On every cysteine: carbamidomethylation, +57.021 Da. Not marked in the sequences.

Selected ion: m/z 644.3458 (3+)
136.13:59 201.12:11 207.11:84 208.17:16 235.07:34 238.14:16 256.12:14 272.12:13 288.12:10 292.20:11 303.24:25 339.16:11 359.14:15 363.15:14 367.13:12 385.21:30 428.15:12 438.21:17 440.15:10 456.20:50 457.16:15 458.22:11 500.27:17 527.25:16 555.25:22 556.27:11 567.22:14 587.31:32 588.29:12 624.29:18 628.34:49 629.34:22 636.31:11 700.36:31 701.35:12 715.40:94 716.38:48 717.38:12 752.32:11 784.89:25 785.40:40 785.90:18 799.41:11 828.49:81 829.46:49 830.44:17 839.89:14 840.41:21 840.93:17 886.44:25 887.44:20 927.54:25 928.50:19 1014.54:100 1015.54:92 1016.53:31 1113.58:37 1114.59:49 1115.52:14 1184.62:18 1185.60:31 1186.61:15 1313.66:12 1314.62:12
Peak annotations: 136.13 (Y immonium), 207.11 (a2), 235.07 (b2), 303.24 (y2), 339.16 (y9 3+), 363.15 (b3), 628.34 (y5), 629.34 (y5 isotope), 715.40 (y6), 716.38 (y6 isotope), 785.40 (y15 2+), 828.49 (y7), 829.46 (y7 isotope), 839.89 (y16-H2O 2+), 927.54 (y8), 1014.54 (y9), 1113.58 (y10), 1184.62 (y11), 1313.66 (y12), 1314.62 (y12 isotope)
Sequence: AYQPSAEAVSVISPIDRK (99%)
PTMs: none
Formula: C85H139N23O28
Monoisotopic mass: 1930.0160 Da
Error: -0.2 ppm
Intensity explained: 48%
Bond coverage: 11 of 17
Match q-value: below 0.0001
Residues the ladder does not order: A1-Y2, P4-A6, P14-D16, R17-K18

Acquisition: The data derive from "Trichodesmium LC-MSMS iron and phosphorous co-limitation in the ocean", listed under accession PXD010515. Biological source: Trichodesmium erythraeum IMS101. Proteins were digested with trypsin. Instrument of acquisition: Orbitrap Fusion. The fragment scans are low resolution (about ±0.5 m/z).